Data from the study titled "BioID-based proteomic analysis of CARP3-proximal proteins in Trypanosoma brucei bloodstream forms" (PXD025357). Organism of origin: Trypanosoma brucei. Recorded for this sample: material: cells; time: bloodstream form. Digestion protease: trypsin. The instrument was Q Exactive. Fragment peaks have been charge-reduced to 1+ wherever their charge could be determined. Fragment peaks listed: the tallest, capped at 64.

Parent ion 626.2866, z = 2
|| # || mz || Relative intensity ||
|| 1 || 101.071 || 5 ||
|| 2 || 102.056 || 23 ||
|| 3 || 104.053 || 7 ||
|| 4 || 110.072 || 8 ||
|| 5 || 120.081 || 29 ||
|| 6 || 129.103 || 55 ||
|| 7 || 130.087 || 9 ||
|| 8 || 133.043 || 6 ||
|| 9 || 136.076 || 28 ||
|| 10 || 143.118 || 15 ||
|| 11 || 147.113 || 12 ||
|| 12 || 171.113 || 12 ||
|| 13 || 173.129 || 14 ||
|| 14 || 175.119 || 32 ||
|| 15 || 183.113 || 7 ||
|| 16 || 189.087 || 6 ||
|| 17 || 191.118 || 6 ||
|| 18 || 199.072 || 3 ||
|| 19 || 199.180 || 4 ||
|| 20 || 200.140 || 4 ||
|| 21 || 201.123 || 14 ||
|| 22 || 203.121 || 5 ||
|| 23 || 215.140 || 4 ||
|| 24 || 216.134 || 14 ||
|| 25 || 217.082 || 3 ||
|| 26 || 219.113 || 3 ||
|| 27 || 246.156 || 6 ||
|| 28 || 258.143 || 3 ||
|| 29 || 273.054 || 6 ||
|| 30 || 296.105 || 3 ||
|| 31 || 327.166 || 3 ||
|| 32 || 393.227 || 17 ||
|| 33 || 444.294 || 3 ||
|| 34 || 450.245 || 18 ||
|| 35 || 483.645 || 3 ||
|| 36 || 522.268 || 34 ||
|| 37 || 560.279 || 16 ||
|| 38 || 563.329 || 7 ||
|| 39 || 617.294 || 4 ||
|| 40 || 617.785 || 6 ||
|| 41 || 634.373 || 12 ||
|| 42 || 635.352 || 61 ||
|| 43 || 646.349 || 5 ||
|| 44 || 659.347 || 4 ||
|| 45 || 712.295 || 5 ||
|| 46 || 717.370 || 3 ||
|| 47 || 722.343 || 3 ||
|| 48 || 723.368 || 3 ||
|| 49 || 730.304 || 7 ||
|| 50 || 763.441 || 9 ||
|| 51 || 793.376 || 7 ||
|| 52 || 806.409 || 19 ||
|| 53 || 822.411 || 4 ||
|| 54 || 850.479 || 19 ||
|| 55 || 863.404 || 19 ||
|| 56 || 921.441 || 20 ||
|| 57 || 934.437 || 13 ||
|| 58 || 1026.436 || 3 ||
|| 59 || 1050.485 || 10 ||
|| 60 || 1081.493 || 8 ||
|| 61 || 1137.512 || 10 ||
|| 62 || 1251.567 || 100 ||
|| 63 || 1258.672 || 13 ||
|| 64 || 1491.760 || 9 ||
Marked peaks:
175.119: y1+ +R
246.156: y2+ +A
393.227: y3+ +F
522.268: y4+ +E
635.352: y5+ +L
763.441: y6+ +K
850.479: y7+ +S
273.054: b2+ +C[Pyro-carbamidomethyl]E
730.304: b6+
712.295: b6-H2O+
1251.567: precursor+
102.056: imm(E)
120.081: imm(F)
Putative peptide: C[Pyro-carbamidomethyl]EESKLEFAR
Probability correct: 0.75